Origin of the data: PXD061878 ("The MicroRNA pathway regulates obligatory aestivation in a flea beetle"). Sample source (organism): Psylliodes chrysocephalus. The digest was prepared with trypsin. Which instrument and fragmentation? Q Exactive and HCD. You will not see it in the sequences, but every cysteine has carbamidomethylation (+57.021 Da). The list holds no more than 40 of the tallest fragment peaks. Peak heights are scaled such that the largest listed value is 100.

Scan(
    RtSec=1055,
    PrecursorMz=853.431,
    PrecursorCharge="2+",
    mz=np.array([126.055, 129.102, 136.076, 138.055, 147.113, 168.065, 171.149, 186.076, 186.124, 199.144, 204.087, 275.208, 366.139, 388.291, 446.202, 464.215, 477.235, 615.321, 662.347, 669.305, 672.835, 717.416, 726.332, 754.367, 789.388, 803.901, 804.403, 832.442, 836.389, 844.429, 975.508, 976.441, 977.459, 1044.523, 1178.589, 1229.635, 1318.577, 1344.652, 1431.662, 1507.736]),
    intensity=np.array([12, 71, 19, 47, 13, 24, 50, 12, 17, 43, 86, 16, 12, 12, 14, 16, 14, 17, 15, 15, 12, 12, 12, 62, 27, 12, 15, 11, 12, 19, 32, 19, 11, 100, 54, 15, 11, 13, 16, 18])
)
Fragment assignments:
y1	147.11
y2	275.21
y3	388.29
y6	717.42
y7	832.44
y9	1044.52
y11	1229.64
y11++	615.32
y12	1344.65
y12++	672.84
y13	1507.74
y13++	754.37
y14++	803.90
b2	199.14
b4	477.24
b6	662.35
b12	1318.58
b13	1431.66
y1-H2O	129.10
a2	171.15
parent-H2O++	844.43
internal GK	186.12
internal YDGK	464.22
imm Y	136.08
y14++ 13C	804.40
Proposed sequence: VVYDGKPDDEAELKK (fairly confident)
Modified residues: none | Formula: C75H120N18O27 | Calculated mass: 1704.8570 Da | Bonds covered: 10 of 14 | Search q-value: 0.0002 | Protein match: Protein disulfide-isomerase (PSYICH_LOCUS9341, A0A9P0GF67) | Taxon: Psylliodes chrysocephalus | Order not shown by the fragments: G5-K6, P7-D8, E10-E12